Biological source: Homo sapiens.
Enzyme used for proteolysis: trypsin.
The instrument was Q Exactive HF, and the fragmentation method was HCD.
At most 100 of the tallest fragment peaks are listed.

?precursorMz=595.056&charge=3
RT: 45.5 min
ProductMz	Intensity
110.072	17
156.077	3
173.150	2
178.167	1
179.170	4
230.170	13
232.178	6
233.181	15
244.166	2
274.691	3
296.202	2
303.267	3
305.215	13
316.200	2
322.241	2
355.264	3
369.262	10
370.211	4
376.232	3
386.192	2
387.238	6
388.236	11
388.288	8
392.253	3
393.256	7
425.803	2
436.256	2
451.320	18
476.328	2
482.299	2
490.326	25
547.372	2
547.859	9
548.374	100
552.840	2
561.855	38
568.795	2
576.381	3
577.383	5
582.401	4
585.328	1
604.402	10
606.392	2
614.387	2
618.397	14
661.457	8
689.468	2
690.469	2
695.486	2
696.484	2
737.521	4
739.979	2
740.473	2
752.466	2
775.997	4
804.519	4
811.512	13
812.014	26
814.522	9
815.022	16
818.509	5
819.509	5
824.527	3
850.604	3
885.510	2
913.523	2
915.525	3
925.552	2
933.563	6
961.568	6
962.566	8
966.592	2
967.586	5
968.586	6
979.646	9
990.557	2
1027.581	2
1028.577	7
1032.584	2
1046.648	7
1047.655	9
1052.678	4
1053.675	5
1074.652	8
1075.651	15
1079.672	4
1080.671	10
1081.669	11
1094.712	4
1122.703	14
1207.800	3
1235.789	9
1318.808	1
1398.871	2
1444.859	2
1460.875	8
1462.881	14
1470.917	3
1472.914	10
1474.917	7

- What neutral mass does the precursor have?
  A neutral mass of 1782.146 Da follows from (m/z − 1.00728) × 3.

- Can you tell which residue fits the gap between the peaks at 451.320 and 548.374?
  That is a gap of 97.054, so it matches proline (P) (residue mass 97.053).

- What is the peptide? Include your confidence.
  {"(+304.21)-K(+304.21)LEE(+14.02)IPK(+304.21)": "highly likely"}

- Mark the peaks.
  451.320  y1
548.374  y2
274.691  y2^2
661.457  y3
804.519  y4
933.563  y5
1046.648  y6
737.521  b1
369.262  b1^2
850.604  b2
425.803  b2^2
979.646  b3
490.326  b3^2
1122.703  b4
561.855  b4^2
1235.789  b5
618.397  b5^2
1094.712  a4
1207.800  a5
386.192  int LEE(+14.02)
305.215  whole tag
1047.655  y6 iso1

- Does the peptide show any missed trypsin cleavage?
  1; cleavage was missed after K1.

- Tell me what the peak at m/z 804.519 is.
  Peak m/z 804.519 -> y4: the last 4 residues (EIPK), charge 1+.

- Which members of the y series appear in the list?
  y1, y2, y3, y4, y5 and y6.

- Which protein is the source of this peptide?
  26S proteasome non-ATPase regulatory subunit 12 (PSMD12, O00232), residues 295 to 301.